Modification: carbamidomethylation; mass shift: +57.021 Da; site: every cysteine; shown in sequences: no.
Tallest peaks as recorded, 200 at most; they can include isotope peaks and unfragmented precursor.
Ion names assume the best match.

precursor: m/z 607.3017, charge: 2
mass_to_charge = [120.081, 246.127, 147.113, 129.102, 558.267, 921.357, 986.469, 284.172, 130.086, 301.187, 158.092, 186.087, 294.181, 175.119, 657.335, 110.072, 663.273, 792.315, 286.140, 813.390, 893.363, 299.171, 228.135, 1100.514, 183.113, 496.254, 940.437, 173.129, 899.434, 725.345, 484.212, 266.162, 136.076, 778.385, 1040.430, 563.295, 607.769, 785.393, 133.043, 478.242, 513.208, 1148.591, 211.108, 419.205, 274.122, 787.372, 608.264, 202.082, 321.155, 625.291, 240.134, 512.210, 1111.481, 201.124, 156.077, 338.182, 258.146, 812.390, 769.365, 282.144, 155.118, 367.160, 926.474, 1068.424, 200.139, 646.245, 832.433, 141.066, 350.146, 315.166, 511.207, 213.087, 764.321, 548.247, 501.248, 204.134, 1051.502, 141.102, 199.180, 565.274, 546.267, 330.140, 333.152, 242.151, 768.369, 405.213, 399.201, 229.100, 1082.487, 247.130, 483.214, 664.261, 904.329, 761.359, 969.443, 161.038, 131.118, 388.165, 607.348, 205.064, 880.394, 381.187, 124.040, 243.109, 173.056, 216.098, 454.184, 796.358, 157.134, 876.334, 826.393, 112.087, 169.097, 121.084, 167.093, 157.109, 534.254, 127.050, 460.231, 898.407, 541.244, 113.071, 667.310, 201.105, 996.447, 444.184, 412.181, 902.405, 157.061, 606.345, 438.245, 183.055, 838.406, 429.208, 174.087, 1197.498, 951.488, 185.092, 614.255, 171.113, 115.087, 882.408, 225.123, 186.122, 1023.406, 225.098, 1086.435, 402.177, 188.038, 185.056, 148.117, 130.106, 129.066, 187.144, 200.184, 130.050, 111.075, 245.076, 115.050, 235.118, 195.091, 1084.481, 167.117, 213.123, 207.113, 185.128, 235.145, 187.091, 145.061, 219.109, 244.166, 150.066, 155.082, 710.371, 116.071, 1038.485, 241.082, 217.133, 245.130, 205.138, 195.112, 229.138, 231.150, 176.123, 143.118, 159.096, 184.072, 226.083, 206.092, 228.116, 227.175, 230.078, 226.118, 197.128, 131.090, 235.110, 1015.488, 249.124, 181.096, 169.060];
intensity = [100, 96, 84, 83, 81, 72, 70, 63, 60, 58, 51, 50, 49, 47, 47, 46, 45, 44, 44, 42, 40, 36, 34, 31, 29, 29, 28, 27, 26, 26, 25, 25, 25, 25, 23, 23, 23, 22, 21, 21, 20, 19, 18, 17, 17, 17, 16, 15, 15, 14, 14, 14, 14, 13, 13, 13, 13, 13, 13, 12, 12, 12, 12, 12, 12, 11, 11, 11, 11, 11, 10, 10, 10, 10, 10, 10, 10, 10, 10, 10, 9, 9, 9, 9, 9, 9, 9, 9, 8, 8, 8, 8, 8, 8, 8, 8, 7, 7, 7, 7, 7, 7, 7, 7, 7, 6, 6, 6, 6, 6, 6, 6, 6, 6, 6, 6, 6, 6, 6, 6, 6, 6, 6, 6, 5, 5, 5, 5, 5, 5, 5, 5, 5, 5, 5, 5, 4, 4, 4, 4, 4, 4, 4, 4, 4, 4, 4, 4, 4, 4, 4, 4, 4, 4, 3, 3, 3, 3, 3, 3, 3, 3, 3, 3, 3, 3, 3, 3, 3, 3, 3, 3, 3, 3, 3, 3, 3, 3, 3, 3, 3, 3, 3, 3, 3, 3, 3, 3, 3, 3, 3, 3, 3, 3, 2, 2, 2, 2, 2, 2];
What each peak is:
147.113: y1+
284.172: y2+
399.201: y3+
496.254: y4+
787.372: y7+
186.087: b2+
299.171: b3+
534.254: b10++
129.102: y1-H2O+
130.086: y1-NH3+
266.162: y2-H2O+
381.187: y3-H2O+
478.242: y4-H2O+
565.274: y5-H2O+
769.365: y7-H2O+
898.407: y8-NH3+
169.060: b2-NH3+
282.144: b3-NH3+
158.092: a2+
350.146: internal PN(deam)H
110.072: imm H
120.081: imm F
111.075: imm H isotope
121.084: imm F isotope
130.106: y1-H2O+ isotope
131.090: y1-NH3+ isotope
148.117: y1+ isotope
159.096: a2+ isotope
187.091: b2+ isotope
Shortlist: {"NALQGFSPN(deam)HK": "near certain, 99%"}
Molecular formula: C53H80N16O17 | Calculated mass: 1212.5887 Da | Mass error: +0.1 ppm | Matched intensity: 27% | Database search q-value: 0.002 | Precursor neutral mass: 1212.589 Da

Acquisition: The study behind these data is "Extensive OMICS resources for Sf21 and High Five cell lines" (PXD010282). The study covers Spodoptera frugiperda and Trichoplusia ni. Recorded for this sample: strain: Sf21; material: cells; extract: tryptic peptides, high pH reversed-phase prefractionated; method: MaxQuant Andromeda peak list, HCD FTMS. enzyme=trypsin. Fragment m/z values are singly charged equivalents where a charge could be assigned, and as recorded otherwise.